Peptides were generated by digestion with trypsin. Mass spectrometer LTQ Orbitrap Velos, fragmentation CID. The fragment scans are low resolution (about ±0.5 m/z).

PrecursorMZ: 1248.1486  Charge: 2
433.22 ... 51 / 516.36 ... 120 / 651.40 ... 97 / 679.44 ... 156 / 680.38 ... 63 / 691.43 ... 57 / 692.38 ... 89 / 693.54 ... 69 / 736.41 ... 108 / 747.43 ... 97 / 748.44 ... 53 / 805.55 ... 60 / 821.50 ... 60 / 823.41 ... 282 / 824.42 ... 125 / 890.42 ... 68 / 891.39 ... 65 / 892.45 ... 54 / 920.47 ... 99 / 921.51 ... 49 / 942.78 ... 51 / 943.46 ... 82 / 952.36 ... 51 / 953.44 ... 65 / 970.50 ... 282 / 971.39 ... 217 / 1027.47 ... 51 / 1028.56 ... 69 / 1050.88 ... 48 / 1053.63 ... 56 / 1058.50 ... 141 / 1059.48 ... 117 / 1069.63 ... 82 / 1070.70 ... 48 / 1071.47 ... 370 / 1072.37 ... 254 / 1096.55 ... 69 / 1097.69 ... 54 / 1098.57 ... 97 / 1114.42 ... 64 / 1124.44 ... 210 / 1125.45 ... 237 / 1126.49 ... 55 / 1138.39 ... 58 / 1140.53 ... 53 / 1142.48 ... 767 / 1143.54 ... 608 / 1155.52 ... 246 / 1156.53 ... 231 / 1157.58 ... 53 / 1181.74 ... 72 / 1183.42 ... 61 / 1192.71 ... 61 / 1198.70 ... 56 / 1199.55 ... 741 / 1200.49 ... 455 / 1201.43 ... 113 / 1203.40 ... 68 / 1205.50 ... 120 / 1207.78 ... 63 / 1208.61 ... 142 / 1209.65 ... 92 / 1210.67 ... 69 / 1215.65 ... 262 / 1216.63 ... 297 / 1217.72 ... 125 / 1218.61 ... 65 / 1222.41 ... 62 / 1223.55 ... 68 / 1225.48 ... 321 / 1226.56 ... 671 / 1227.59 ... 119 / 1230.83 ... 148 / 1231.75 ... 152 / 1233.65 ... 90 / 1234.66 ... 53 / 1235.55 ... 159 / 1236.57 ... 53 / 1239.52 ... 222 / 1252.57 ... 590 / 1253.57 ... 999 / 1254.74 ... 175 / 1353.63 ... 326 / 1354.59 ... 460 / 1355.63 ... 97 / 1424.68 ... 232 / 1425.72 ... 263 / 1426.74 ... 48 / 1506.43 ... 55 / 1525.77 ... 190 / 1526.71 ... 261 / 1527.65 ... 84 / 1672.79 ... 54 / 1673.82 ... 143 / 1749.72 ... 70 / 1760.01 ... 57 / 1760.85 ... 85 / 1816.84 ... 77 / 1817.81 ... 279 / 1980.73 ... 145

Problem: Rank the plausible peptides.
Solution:
  [TMT6plex]-ATNYGSFTATPPPTLWEVSAR: 99%

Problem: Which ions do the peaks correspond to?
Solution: 747.43 (y6+); 1058.50 (y9+); 1155.52 (y10+); 1252.57 (y11+); 1353.63 (y12+); 1424.68 (y13+); 1525.77 (y14+); 1672.79 (y15+); 1816.84 (y17+); 516.36 (b3+); 679.44 (b4+); 736.41 (b5+); 823.41 (b6+); 970.50 (b7+); 1071.47 (b8+); 1142.48 (b9+); 943.46 (y8-H2O+); 1235.55 (y11-NH3+); 952.36 (b7-H2O+); 953.44 (b7-NH3+); 1124.44 (b9-H2O+); 1125.45 (b9-NH3+); 1225.48 (b10-H2O+); 1226.56 (b10-NH3+); 651.40 (a4+); 1114.42 (a9+); 680.38 (b4+ M+1); 748.44 (y6+ M+1); 824.42 (b6+ M+1); 971.39 (b7+ M+1); 1059.48 (y9+ M+1); 1072.37 (b8+ M+1); 1126.49 (b9-NH3+ M+1); 1143.54 (b9+ M+1); 1227.59 (b10-NH3+ M+1); 1236.57 (y11-NH3+ M+1)